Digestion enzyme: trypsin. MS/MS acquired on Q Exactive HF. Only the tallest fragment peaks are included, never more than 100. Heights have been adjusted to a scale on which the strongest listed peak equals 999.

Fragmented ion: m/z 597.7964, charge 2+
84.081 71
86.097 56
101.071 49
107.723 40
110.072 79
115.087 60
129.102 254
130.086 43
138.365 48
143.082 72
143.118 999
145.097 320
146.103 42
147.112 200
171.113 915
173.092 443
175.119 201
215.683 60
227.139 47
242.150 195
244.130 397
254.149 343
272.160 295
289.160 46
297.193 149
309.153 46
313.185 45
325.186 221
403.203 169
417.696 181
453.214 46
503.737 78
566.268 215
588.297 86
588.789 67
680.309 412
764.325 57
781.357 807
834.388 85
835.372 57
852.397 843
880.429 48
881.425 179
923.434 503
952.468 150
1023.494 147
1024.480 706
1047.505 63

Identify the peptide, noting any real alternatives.
AVTAATNYNNR (firm, 99%)

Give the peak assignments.
internal-AA-CO	115.087
internal-AA	143.082
a2	143.118
internal-TA-CO	145.097
internal-TA-CO isotope	146.103
b2	171.113
internal-TA	173.092
y1	175.119
internal-TAA	244.130
b3-H2O	254.149
b3	272.160
y2	289.160
b4-H2O	325.186
y3	403.203
y7-H2O++	417.696
y8-H2O++	453.214
y9-H2O++	503.737
y4	566.268
prec-H2O++	588.789
y5	680.309
y6-NH3	764.325
y6	781.357
y7-H2O	834.388
y7-NH3	835.372
y7	852.397
y8	923.434
y9	1024.480

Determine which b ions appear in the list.
b2 and b3.

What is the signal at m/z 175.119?
What appears at m/z 175.119 is y1, namely the last residue (R), charge 1+.